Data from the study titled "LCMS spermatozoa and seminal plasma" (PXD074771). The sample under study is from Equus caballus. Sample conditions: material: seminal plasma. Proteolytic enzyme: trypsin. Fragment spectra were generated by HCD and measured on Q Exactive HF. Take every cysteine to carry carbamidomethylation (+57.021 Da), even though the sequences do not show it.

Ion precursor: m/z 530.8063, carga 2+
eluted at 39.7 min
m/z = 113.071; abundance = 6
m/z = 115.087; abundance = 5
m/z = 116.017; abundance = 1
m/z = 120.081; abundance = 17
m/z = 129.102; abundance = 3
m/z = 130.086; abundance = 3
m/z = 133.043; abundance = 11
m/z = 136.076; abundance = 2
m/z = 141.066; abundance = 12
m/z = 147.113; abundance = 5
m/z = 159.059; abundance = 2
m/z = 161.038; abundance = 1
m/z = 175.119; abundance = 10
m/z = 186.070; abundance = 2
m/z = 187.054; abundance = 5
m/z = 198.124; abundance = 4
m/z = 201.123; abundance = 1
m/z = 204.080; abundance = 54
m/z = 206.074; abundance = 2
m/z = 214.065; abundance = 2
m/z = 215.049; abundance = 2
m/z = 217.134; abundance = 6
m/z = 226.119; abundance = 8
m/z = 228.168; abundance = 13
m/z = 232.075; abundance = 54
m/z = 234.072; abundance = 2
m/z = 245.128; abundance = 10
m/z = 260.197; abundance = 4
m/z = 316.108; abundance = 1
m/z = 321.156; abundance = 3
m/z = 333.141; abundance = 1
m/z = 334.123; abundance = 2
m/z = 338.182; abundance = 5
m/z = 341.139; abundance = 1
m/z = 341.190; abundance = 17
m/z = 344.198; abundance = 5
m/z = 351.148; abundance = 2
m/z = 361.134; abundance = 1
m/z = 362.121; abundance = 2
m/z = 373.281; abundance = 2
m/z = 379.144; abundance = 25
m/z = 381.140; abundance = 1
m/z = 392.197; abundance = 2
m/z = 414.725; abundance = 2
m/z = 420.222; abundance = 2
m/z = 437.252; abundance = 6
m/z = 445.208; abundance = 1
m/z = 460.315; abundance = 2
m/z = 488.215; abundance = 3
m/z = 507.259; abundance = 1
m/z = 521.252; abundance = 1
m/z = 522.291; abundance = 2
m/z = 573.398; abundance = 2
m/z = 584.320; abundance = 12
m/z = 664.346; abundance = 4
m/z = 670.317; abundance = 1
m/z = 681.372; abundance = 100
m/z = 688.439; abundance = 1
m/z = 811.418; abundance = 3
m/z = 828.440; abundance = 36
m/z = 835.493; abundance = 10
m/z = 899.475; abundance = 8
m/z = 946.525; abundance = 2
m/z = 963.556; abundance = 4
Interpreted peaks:
ion	m/z
y1	147.113
y2	260.197
y3	373.281
y4	460.315
y5	573.398
y7	835.493
y8	963.556
b2	226.119
b4	488.215
y1-H2O	129.102
y1-NH3	130.086
y8-NH3	946.525
b6-H2O	670.317
a2	198.124
prec-NH3(2+)	522.291
imm. F	120.081
Best candidate: PQFDLSLLK (good)
Formula: C50H81N11O14
Calculated mass: 1059.5964 Da
Precursor mass error: +1.5 ppm
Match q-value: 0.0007
Source protein: Kallikrein-1E2 (KLK1E2, Q6H321)
Protein's organism: Equus caballus
Measured neutral mass: 1059.598 Da
Peptide ends: one end was not made by the enzyme